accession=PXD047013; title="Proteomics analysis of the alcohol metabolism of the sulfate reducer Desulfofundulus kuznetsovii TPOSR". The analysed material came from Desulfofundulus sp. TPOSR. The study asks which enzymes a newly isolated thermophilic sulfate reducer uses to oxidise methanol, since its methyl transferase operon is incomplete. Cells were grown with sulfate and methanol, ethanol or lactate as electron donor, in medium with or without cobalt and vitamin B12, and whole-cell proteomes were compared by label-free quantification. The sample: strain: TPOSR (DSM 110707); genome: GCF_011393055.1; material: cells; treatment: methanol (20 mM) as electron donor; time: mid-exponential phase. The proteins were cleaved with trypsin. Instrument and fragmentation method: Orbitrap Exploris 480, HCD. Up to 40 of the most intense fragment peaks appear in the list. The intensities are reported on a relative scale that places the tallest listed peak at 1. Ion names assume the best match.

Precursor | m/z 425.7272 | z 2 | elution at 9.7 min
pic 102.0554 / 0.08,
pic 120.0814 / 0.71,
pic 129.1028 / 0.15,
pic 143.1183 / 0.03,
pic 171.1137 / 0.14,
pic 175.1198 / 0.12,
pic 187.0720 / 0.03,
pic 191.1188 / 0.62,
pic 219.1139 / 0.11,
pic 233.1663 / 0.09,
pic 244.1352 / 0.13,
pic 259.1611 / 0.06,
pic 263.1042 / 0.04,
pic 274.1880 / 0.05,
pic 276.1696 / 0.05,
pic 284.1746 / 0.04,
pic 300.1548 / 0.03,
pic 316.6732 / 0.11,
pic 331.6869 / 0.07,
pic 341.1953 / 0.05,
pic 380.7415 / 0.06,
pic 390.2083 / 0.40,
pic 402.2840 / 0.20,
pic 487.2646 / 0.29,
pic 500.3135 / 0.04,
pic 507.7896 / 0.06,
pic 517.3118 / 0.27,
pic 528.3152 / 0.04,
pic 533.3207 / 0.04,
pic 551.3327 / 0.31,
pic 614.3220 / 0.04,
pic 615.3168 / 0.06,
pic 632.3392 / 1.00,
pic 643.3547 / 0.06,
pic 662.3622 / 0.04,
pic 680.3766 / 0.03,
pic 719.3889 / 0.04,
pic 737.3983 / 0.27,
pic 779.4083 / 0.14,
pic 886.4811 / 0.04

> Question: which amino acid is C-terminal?
Arginine, written R.

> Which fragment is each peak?
175.1198 [y1 +R], 274.1880 [y2 +V], 402.2840 [y3 +K], 517.3118 [y4 +D], 259.1611 [y4 2+], 632.3392 [y5 +D], 316.6732 [y5 2+], 779.4083 [y6 +F], 390.2083 [y6 2+], 219.1139 [b2 +AF], 615.3168 [y5-NH3], 191.1188 [a2], 263.1042 [int(FD)], 120.0814 [F immonium]

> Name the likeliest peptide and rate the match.
AFDDKVR [near certain]

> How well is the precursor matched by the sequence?
Against the calculated m/z of 425.7245, the error is +6.3 ppm.

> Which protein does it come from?
FAD-dependent protein C-terminal domain-containing protein (SAMN02745219_00819, A0A1M6D481, Desulfofundulus thermosubterraneus), residues 262 to 268.

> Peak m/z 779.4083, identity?
The peak at m/z 779.4083 is assigned to y6, which represents the last 6 residues (FDDKVR), charge 1+.